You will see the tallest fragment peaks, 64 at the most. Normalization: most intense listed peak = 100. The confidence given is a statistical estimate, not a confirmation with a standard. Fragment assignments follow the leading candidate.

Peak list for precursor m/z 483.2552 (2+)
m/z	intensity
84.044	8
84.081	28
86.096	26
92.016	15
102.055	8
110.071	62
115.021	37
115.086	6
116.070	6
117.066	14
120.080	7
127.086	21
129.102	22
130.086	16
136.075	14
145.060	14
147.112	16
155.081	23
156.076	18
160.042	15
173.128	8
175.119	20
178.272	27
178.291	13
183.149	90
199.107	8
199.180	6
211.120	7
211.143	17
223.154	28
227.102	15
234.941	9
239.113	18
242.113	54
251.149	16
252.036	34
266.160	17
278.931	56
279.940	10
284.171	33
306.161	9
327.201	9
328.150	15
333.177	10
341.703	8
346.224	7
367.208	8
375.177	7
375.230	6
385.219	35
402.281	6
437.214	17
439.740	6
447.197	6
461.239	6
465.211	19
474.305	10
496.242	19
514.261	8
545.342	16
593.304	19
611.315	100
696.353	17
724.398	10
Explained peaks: [(147.112, "y1+"), (284.171, "y2+"), (385.219, "y3+"), (514.261, "y4+"), (611.315, "y5+"), (306.161, "y5++"), (724.398, "y6+"), (439.740, "y8++"), (145.060, "b2+"), (242.113, "b3+"), (129.102, "y1-H2O+"), (130.086, "y1-NH3+"), (266.160, "y2-H2O+"), (367.208, "y3-H2O+"), (593.304, "y5-H2O+"), (117.066, "a2+"), (328.150, "internal PET"), (465.211, "internal PETH"), (84.044, "imm E-H2O"), (84.081, "imm K-NH3"), (86.096, "imm L/I"), (102.055, "imm E"), (110.071, "imm H")]
Sequence: SGPLPETHK
ID confidence: near certain
PTMs: none | Elemental formula: C42H68N12O14 | Calculated monoisotopic mass: 964.4978 Da | Error: -2.0 ppm | Intensity explained: 44% | Source protein: Neurosecretory protein VGF (VGF, O15240) | Position in protein: 238-246 | Precursor neutral mass: 964.496 Da | Peptide ends: one end was not made by the enzyme | Order not fixed by the main ion series: none

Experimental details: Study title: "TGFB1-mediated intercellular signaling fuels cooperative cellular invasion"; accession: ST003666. Sample species: Homo sapiens. Experimental condition: material: conditioned medium; strain: leader subpopulation. Cleaved with trypsin. Fragmentation was carried out by HCD, with Thermo Orbitrap Fusion Lumos Tribrid as the instrument.